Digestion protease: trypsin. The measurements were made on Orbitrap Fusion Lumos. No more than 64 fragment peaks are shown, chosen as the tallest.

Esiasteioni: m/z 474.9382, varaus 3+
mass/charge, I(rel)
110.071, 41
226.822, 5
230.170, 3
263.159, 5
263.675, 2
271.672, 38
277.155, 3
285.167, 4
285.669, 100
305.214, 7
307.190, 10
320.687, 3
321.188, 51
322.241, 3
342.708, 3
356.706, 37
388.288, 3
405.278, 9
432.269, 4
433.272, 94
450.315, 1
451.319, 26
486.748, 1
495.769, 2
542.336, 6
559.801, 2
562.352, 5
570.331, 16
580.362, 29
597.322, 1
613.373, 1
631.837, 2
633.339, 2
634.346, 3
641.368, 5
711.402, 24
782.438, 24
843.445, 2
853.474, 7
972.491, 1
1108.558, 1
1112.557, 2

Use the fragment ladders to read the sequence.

Since the precursor at m/z 474.9382 has charge 3+, its neutral mass is 1421.793 Da.

y series, C-terminal residue first, counted from water plus a proton (19.018):
y1 451.319: +432.301 = K(+304.21)
y2 580.362: +129.043 = E
y3 711.402: +131.040 = M
y4 782.438: +71.036 = A
y5 853.474: +71.036 = A
From the last y ion up to MH+: 569.33 = a gap that fits H + Q, after taking off the terminal +304.21 (order open)

The b-ion series, read from the N-terminus, with a start of 1.007 (one proton):
b1 433.272: +432.265 = Q with the terminal +304.21
b2 570.331: +137.059 = H
b3 641.368: +71.037 = A
b5 843.445: +202.077 = a gap that fits A + M, or C + V, or D + S, or T + T (order open)
b6 972.491: +129.046 = E
Last b ion to whole peptide (MH+, less water): 432.30 = K(+304.21)

The matching sequence is (tmtpro)-QHAAMEK(tmtpro), which has a calculated mass of 1421.795 Da.

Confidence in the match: almost certain
Peaks accounted for:
* 110.071 = imm. H
* 277.155 = b2-NH3++
* 285.669 = b2++
* 305.214 = tag ion
* 321.188 = b3++
* 356.706 = b4++
* 405.278 = a1
* 433.272 = b1
* 451.319 = y1
* 486.748 = b6++
* 495.769 = y6++
* 542.336 = a2
* 562.352 = y2-H2O
* 570.331 = b2
* 580.362 = y2
* 613.373 = a3
* 641.368 = b3
* 711.402 = y3
* 782.438 = y4
* 843.445 = b5
* 853.474 = y5
* 972.491 = b6